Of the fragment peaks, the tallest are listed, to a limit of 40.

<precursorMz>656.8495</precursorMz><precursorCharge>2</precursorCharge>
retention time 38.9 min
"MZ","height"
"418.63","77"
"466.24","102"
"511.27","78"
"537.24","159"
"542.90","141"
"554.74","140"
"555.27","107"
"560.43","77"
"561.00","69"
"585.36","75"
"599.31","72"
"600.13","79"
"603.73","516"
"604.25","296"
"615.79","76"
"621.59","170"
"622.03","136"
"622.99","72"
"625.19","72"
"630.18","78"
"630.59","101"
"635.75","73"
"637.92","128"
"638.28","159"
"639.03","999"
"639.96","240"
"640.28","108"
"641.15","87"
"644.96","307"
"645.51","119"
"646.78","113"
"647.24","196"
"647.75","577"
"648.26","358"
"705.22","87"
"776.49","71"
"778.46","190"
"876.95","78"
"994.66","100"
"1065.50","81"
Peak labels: y4 466.24, y5 +A 537.24, y7 +QI 778.46, y9^2 +DK 511.27, y10^2 +S 554.74, b7 776.49, b9 +AF 994.66, b10 +A 1065.50, prec-H2O^2 647.75
Assignment: GFSDKQIAFATK
Chance of being right: 0.99
Modifications: none | Chemical formula: C60H93N15O18 | Monoisotopic mass: 1311.6823 Da | Precursor mass error: +1.6 ppm | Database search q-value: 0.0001 | Neutral mass: 1311.684 Da | Order not shown by the fragments: G1-F2, D4-K5, Q6-I7, T11-K12

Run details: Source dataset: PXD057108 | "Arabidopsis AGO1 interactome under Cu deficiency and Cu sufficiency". This one is from Arabidopsis thaliana. Sample details: strain: Col-0; material: seedlings; time: 12 days growth; extract: Strep-Tactin affinity purification of TST-AGO1 complexes. Proteolytic enzyme: trypsin. Recorded with CID fragmentation (instrument: Orbitrap Fusion). The fragment scans are low resolution (about ±0.5 m/z).